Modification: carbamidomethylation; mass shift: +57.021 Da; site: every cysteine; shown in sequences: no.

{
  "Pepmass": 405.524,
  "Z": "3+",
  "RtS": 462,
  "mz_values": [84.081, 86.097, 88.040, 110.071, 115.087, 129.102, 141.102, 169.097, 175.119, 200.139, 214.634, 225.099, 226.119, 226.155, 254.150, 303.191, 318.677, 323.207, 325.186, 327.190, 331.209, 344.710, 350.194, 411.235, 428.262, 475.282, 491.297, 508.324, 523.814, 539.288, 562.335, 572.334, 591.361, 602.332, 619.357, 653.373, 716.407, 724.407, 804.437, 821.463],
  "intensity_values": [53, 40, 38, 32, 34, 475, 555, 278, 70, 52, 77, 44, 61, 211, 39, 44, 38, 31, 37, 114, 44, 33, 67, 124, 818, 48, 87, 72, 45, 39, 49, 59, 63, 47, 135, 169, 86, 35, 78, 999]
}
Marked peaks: 175.119 is y1; 200.139 is a2; 86.097 is immonium L/I; 88.040 is immonium D; 110.071 is immonium H
Rank 1: NLNDHEIM[+15.9949]GR - tentative
Observed mass: 1213.550 Da
Probable co-eluting peptide: APPKPAPQPGVR (3+, m/z 405.57): 169.097 is b2; 331.209 is y3; 428.262 is y4; 491.297 is b5; 562.335 is b6; 653.373 is y6; 724.407 is y7; 821.463 is y8

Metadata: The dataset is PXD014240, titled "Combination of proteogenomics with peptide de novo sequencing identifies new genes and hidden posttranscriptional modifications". Sample organism: Sordaria macrospora. Recorded for this sample: strain: R19027 (wild type); genotype: wild type; genome: PRJNA391581; material: mycelium; time: 7 days; medium: BMM liquid medium; method: trypsin digestion, pH 8. Digested with trypsin.